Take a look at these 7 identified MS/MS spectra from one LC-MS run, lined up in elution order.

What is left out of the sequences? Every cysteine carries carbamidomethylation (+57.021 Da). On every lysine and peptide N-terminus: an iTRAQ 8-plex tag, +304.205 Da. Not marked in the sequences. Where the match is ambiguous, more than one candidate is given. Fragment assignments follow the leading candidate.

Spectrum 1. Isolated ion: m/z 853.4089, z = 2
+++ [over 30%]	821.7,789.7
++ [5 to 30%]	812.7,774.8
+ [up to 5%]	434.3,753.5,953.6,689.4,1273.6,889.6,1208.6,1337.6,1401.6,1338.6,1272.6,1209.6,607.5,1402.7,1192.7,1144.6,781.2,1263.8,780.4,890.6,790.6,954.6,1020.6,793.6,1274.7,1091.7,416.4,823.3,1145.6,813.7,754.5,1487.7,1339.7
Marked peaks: 416.4 = y3 | 953.6 = y7 | 434.3 = b1 | 753.5 = b4 | 1273.6 = b8-17 | 754.5 = b4 isotope | 954.6 = y7 isotope | 1274.7 = b8-17 isotope
Candidate sequences:
#1 EGM[+15.9949]DM[+15.9949]NYIIQR | 90%
Chemical formula: C64[13C]7H116N19[15N]O24S2
Cleavages seen: 3 of 10

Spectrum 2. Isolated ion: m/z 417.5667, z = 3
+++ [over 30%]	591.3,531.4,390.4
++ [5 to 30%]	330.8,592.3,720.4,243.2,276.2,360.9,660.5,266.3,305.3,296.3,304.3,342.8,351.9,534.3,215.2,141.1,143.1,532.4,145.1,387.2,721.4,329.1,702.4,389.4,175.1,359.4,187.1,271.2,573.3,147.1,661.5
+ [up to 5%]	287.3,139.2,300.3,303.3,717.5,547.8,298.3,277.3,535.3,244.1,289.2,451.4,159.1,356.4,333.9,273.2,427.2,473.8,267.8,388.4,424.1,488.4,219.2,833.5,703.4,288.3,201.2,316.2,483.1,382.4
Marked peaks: 175.1 = y1 | 276.2 = y2 | 534.3 = y4 | 267.8 = y4(2+) | 591.3 = y5 | 296.3 = y5(2+) | 720.4 = y6 | 360.9 = y6(2+) | 833.5 = y7 | 531.4 = b2 | 266.3 = b2(2+) | 660.5 = b3 | 330.8 = b3(2+) | 717.5 = b4 | 387.2 = y3-18 | 573.3 = y5-18 | 702.4 = y6-18 | 351.9 = y6-18(2+) | 390.4 = a1 | 388.4 = y3-18 isotope | 532.4 = b2 isotope | 535.3 = y4 isotope | 592.3 = y5 isotope | 661.5 = b3 isotope | 703.4 = y6-18 isotope | 721.4 = y6 isotope
Candidate sequences:
#1 LLEGEETR | 99%
Chemical formula: C46[13C]7H91N14[15N]O19
Cleavages seen: 6 of 7

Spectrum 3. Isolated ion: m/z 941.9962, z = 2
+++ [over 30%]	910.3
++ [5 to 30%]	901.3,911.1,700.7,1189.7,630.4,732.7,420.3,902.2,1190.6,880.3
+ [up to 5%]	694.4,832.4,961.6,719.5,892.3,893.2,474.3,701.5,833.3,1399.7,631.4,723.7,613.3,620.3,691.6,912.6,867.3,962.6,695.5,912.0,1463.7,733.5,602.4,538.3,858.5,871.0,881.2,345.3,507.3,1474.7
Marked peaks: 538.3 = y4 | 694.4 = y5 | 732.7 = y12(2+) | 420.3 = b1 | 507.3 = b2 | 620.3 = b3 | 719.5 = b4 | 961.6 = b6 | 1189.7 = b8 | 602.4 = b3-18 | 695.5 = y5 isotope | 962.6 = b6 isotope | 1190.6 = b8 isotope
Candidate sequences:
#1 DSIVLELDREM[+15.9949]SR | 90%
Chemical formula: C71[13C]7H135N22[15N]O28S
Cleavages seen: 7 of 12

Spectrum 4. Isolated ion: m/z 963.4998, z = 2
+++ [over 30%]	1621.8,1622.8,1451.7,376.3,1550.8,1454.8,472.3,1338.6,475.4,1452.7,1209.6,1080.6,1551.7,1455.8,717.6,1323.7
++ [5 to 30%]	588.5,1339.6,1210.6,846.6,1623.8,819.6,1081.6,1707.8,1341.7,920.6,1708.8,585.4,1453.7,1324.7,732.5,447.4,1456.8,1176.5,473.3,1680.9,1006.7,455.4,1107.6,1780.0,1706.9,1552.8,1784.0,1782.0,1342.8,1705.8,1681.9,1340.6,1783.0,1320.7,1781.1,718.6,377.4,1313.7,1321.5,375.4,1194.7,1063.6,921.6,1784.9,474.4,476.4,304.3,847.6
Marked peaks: 375.4 = y3 | 472.3 = y4 | 585.4 = y5 | 732.5 = y6 | 819.6 = y7 | 920.6 = y8 | 1080.6 = y9 | 1209.6 = y10 | 1338.6 = y11 | 1451.7 = y12 | 1550.8 = y13 | 376.3 = b1 | 475.4 = b2 | 588.5 = b3 | 717.6 = b4 | 846.6 = b5 | 1006.7 = b6 | 1107.6 = b7 | 1194.7 = b8 | 1341.7 = b9 | 1454.8 = b10 | 1680.9 = b12 | 455.4 = y4-17 | 1063.6 = y9-17 | 1320.7 = y11-18 | 1323.7 = b9-18 | 447.4 = a2 | 1313.7 = a9 | 377.4 = b1 isotope | 473.3 = y4 isotope | 476.4 = b2 isotope | 718.6 = b4 isotope | 847.6 = b5 isotope | 921.6 = y8 isotope | 1081.6 = y9 isotope | 1210.6 = y10 isotope | 1324.7 = b9-18 isotope | 1339.6 = y11 isotope | 1342.8 = b9 isotope | 1452.7 = y12 isotope | 1455.8 = b10 isotope | 1551.7 = y13 isotope | 1681.9 = b12 isotope
Candidate sequences:
#1 AVLEECTSFIPEAR | 99%
Chemical formula: C77[13C]7H136N21[15N]O27S
Cleavages seen: 12 of 13

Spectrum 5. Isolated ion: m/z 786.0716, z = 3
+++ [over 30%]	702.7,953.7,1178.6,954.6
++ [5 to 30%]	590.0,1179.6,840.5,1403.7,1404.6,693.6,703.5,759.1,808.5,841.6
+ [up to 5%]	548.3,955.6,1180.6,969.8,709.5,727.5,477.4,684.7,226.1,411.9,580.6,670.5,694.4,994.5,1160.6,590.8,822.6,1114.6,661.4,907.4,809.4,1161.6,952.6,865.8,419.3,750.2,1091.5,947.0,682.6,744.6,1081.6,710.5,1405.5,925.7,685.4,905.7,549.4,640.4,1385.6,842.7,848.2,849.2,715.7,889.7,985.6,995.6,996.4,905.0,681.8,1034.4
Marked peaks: 548.3 = y4 | 808.5 = y6 | 994.5 = y8 | 1178.6 = y10 | 590.0 = y10(2+) | 1403.7 = y12 | 702.7 = y12(2+) | 759.1 = y13(2+) | 727.5 = b4 | 840.5 = b5 | 953.7 = b6 | 477.4 = b6(2+) | 969.8 = b15(2+) | 693.6 = y12-18(2+) | 709.5 = b4-18 | 549.4 = y4 isotope | 710.5 = b4-18 isotope | 809.4 = y6 isotope | 841.6 = b5 isotope | 954.6 = b6 isotope | 995.6 = y8 isotope | 1179.6 = y10 isotope | 1404.6 = y12 isotope
Candidate sequences:
#1 TSFSLLPQPSSVM[+15.9949]LEEDR | 99%
Chemical formula: C95[13C]7H166N25[15N]O35S
Cleavages seen: 8 of 17

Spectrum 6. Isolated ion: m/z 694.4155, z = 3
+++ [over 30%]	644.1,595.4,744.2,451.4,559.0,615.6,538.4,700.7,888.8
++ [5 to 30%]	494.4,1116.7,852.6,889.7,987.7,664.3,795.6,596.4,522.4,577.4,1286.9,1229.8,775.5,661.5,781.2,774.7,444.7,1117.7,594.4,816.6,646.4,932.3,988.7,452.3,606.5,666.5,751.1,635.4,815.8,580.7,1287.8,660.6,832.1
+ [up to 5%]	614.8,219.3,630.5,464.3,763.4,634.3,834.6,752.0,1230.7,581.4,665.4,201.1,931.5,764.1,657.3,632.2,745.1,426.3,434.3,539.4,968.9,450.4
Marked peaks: 451.4 = y1 | 538.4 = y2 | 595.4 = y3 | 795.6 = y5 | 852.6 = y6 | 646.4 = b3 | 775.5 = b4 | 888.8 = b5 | 987.7 = b6 | 494.4 = b6(2+) | 1116.7 = b7 | 559.0 = b7(2+) | 1229.8 = b8 | 615.6 = b8(2+) | 1286.9 = b9 | 644.1 = b9(2+) | 700.7 = b10(2+) | 744.2 = b11(2+) | 577.4 = y3-18 | 834.6 = y6-18 | 606.5 = b8-18(2+) | 452.3 = y1 isotope | 539.4 = y2 isotope | 596.4 = y3 isotope | 889.7 = b5 isotope | 988.7 = b6 isotope | 1117.7 = b7 isotope | 1230.7 = b8 isotope | 1287.8 = b9 isotope
Candidate sequences:
#1 EVLEIVELGISGSK | 99%
Chemical formula: C79[13C]14H161N21[15N]2O29
Cleavages seen: 11 of 13

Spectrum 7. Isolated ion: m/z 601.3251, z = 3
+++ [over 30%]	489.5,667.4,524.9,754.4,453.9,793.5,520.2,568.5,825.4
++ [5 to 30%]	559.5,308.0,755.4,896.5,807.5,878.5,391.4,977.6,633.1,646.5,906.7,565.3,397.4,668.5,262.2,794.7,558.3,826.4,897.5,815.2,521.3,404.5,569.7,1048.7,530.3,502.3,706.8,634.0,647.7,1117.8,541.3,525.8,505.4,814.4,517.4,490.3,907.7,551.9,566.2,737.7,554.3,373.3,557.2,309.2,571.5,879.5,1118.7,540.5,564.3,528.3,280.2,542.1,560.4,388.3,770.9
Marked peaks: 262.2 = y2 | 391.4 = y3 | 520.2 = y4 | 667.4 = y5 | 754.4 = y6 | 825.4 = y7 | 896.5 = y8 | 505.4 = y9(2+) | 517.4 = b2 | 646.5 = b3 | 793.5 = b4 | 906.7 = b5 | 453.9 = b5(2+) | 977.6 = b6 | 1048.7 = b7 | 524.9 = b7(2+) | 568.5 = b8(2+) | 706.8 = b10(2+) | 770.9 = b11(2+) | 814.4 = b12(2+) | 373.3 = y3-18 | 502.3 = y4-18 | 559.5 = b8-18(2+) | 633.1 = b9-18(2+) | 489.5 = b6(2+) or a2 | 521.3 = y4 isotope | 647.7 = b3 isotope | 668.5 = y5 isotope | 755.4 = y6 isotope | 794.7 = b4 isotope | 826.4 = y7 isotope | 897.5 = y8 isotope | 907.7 = b5 isotope
Candidate sequences:
#1 VLEFLAASFEESR | 99%
Chemical formula: C75[13C]7H128N19[15N]O25
Cleavages seen: 11 of 12

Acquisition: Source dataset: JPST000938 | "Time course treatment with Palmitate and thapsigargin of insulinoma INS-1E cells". Material from Rattus rattus was analysed. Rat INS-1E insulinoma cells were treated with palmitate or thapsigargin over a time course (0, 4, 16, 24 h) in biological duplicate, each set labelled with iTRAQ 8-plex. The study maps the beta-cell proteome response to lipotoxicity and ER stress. Sample details: material: INS-1E insulinoma cells; strain: INS-1E. Proteins were proteolysed with trypsin. The spectra come from LTQ Orbitrap Velos, and fragmentation was by CID. Fragments were measured at unit resolution, so match them within 0.5 m/z.